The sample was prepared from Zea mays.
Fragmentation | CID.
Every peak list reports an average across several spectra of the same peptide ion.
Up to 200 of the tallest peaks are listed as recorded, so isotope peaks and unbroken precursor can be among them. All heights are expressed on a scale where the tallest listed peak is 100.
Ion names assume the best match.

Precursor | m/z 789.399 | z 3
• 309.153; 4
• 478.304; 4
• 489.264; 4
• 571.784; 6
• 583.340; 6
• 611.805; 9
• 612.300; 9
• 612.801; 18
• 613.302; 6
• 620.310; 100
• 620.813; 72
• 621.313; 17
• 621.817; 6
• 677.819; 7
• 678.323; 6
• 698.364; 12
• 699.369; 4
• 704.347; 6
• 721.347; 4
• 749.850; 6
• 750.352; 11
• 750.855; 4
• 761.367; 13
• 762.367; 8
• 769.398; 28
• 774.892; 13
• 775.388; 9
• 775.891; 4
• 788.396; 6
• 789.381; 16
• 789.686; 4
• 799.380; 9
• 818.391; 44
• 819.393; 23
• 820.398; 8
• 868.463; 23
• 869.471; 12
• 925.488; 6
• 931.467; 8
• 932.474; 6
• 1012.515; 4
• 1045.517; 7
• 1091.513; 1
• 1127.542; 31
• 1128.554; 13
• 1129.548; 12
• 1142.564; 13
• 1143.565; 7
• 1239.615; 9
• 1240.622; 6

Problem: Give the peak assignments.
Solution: 489.264 -> y4, 704.347 -> y7, 761.367 -> y8, 818.391 -> y9, 931.467 -> y10, 1045.517 -> y11, 1142.564 -> y12, 571.784 -> y12++, 1239.615 -> y13, 620.310 -> y13++, 677.819 -> y14++, 721.347 -> y15++, 749.850 -> y16++, 799.380 -> y17++, 583.340 -> b6, 698.364 -> b7, 769.398 -> b8, 868.463 -> b9, 925.488 -> b10, 1012.515 -> b11, 1127.542 -> b12, 611.805 -> y13-NH3++, 478.304 -> b5-H2O, 789.381 -> p+++, 309.153 -> internal PPN, 612.300 -> y13-NH3++ M+1, 620.813 -> y13++ M+1, 621.313 -> y13++ M+2, 621.817 -> y13++ M+3, 678.323 -> y14++ M+1, 699.369 -> b7 M+1, 762.367 -> y8 M+1, 819.393 -> y9 M+1, 820.398 -> y9 M+2, 869.471 -> b9 M+1, 932.474 -> y10 M+1, 1128.554 -> b12 M+1, 1129.548 -> b12 M+2, 1143.565 -> y12 M+1, 1240.622 -> y13 M+1

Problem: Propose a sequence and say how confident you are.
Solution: {"PVSLVSDAVGSDPPNLGGGGTEVNK": "99%"}

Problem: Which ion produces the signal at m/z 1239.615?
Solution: The peak at m/z 1239.615 is the ion y13, which here means the last 13 residues (PPNLGGGGTEVNK), charge 1+.